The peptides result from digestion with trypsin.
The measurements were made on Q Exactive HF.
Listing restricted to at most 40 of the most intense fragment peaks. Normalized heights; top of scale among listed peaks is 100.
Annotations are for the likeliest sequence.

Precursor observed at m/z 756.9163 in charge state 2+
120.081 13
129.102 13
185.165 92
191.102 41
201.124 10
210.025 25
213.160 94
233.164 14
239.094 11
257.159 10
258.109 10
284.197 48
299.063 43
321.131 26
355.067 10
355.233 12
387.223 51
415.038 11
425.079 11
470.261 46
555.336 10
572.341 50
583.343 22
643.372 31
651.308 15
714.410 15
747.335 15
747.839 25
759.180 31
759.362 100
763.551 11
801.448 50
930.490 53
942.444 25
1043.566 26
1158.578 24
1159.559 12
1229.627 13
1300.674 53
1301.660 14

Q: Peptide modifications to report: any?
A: Negative.

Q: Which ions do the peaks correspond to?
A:
191.102  y2 +TA
387.223  y4 +PV
572.341  y6 +GK
643.372  y7 +A
714.410  y8 +A
801.448  y9 +S
930.490  y10 +E
1043.566  y11 +I
1229.627  y13 +AD
1300.674  y14 +A
213.160  b2 +IV
284.197  b3 +A
355.233  b4 +A
470.261  b5 +D
583.343  b6 +I
185.165  a2
201.124  int(VT)
257.159  int(AGK)
258.109  int(AAD)

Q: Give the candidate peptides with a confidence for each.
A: IVAADIESAAGKPVTA
Confidence: 99%

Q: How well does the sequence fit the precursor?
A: From the calculated m/z, 756.9170, an error of -1.0 ppm follows.

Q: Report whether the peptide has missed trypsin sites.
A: Zero missed sites.